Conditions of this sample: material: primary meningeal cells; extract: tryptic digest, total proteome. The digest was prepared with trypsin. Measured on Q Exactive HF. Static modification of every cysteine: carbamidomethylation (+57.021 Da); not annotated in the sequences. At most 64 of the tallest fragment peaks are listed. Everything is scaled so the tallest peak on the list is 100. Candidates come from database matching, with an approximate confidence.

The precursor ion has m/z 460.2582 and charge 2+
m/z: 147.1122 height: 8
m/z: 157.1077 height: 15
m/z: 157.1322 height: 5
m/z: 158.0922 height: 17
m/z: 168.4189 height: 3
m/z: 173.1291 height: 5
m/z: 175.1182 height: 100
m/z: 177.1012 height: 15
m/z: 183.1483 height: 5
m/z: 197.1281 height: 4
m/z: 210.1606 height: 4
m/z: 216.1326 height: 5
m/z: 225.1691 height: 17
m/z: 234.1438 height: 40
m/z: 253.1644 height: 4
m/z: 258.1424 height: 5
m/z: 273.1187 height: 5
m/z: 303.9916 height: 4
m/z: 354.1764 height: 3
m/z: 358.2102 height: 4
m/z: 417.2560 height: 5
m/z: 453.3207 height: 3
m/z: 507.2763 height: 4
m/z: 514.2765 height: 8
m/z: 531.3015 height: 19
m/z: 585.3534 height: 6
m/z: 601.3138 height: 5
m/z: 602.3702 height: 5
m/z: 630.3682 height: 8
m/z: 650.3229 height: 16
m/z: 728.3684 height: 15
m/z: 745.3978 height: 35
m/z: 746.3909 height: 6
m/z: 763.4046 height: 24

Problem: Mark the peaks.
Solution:
| m/z | ion |
|---|---|
| 175.1182 | y1 +R |
| 650.3229 | y5 |
| 763.4046 | y6 +L |
| 417.2560 | b3 +RLF |
| 531.3015 | b4 +N |
| 630.3682 | b5 +V |
| 745.3978 | b6 +D |
| 157.1077 | y1-H2O |
| 158.0922 | y1-NH3 |
| 273.1187 | y2-NH3 |
| 253.1644 | b2-NH3 |
| 514.2765 | b4-NH3 |
| 728.3684 | b6-NH3 |
| 602.3702 | a5 |

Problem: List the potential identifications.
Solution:
  RLFNVDR (0.99)

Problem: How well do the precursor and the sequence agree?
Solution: The calculated m/z equals 460.2591; accordingly, the error equals -1.8 ppm.

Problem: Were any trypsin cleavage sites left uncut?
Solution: 1 skipped, after R1.